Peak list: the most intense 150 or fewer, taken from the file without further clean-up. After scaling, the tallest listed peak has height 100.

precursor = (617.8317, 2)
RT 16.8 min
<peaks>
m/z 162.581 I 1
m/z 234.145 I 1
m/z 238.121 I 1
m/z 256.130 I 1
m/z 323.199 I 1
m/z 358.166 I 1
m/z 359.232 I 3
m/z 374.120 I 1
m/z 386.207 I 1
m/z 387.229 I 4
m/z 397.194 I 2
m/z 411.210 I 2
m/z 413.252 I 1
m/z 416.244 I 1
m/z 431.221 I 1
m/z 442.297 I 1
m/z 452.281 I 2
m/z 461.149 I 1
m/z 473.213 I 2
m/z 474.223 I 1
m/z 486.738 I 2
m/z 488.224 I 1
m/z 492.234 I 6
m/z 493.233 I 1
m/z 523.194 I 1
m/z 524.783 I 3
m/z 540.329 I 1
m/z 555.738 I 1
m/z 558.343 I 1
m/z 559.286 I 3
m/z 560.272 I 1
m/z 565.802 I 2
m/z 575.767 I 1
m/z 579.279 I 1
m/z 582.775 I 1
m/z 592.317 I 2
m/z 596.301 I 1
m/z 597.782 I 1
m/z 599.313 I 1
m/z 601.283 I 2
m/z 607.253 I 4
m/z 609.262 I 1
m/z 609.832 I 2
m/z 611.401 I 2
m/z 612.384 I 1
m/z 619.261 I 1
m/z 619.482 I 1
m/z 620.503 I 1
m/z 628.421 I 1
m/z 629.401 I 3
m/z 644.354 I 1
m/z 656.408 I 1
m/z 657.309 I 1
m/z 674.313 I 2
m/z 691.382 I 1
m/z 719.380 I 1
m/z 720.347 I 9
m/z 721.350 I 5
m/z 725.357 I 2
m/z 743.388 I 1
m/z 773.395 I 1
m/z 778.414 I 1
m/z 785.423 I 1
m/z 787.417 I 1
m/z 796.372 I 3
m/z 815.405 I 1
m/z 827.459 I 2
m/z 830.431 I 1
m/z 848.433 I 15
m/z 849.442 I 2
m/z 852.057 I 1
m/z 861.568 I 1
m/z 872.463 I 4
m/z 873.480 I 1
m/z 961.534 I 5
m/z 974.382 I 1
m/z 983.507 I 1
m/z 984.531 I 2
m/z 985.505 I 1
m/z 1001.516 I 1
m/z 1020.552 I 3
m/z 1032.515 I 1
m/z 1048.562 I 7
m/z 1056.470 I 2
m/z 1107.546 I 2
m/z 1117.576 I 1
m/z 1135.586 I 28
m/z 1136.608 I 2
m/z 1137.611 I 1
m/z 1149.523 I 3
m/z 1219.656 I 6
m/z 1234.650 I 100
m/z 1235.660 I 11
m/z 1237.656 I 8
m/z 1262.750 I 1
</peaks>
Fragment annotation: [(234.145, "y2"), (256.130, "b3-H2O"), (358.166, "int. IDE"), (359.232, "a4"), (374.120, "int. DEE"), (387.229, "b4"), (474.223, "y4-H2O"), (492.234, "y4"), (493.233, "y4 13C"), (524.783, "y9^2+"), (559.286, "y10-H2O^2+"), (607.253, "y5"), (720.347, "y6"), (721.350, "y6 13C"), (830.431, "y7-H2O"), (848.433, "y7"), (849.442, "y7 13C"), (872.463, "b8"), (961.534, "y8"), (983.507, "b9-H2O"), (1001.516, "b9"), (1048.562, "y9"), (1117.576, "y10-H2O"), (1135.586, "y10")]
First choice: VSSIKIDEESK, firm
Formula: C52H91N13O21; Precursor mass error: +2.9 ppm; Protein match: Transcription termination/antitermination protein NusA (nusA, A0A1M5G7I2)

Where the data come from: Species: Flavobacterium johnsoniae. The digestion used trypsin. The instrument in this experiment was timsTOF Pro.